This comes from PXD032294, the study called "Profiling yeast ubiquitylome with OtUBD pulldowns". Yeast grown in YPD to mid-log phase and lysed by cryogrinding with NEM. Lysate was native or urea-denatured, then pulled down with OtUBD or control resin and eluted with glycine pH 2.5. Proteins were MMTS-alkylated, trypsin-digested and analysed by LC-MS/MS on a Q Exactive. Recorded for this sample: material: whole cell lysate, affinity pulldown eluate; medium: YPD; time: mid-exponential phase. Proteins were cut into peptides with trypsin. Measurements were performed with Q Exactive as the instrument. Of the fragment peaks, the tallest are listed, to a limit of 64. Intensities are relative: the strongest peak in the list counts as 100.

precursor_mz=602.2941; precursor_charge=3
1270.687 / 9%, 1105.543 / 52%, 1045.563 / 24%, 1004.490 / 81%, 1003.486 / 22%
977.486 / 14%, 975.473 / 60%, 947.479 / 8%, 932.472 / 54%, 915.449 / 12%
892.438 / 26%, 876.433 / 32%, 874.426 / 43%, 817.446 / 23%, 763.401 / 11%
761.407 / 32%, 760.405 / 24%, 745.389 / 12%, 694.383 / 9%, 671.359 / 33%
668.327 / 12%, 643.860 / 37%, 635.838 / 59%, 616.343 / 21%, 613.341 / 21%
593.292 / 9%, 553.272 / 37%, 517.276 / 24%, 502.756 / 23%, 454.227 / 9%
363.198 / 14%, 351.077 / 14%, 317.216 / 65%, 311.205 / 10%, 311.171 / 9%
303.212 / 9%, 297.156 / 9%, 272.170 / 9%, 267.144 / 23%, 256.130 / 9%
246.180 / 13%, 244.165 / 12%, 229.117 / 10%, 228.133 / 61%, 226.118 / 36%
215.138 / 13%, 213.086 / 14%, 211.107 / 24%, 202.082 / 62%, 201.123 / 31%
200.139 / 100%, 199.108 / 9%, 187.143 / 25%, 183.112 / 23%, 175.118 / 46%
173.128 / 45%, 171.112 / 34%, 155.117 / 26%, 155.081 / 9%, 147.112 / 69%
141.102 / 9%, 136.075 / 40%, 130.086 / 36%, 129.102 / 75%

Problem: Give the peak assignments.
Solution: y1 at 175.118; y3-NH3^2 at 200.139; b2 at 202.082; int(APG) at 226.118; int(APGA) at 297.156; y2 at 303.212; b3 at 351.077; int(PGAID) at 454.227; y12^2 at 635.838; y13^2 at 671.359; y7 at 817.446; y8-NH3 at 915.449; y8 at 932.472; y9 at 1045.563

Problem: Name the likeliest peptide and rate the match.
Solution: SNC[+45.9877]IAPGAIDNTEGLKR, very strong, 99%

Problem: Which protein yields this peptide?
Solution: Peroxisomal 2,4-dienoyl-CoA reductase SPS19 [(3E)-enoyl-CoA-producing] (SPS19, P32573), residues 201 to 217.

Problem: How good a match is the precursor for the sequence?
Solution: Using the theoretical m/z of 602.2942, one obtains an error of -0.2 ppm.

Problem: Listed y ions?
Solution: y1, y2, y7, y8, y9, y12 and y13.

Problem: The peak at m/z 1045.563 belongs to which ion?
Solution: Assignment for m/z 1045.563: y9, i.e. the last 9 residues (IDNTEGLKR), charge 1+.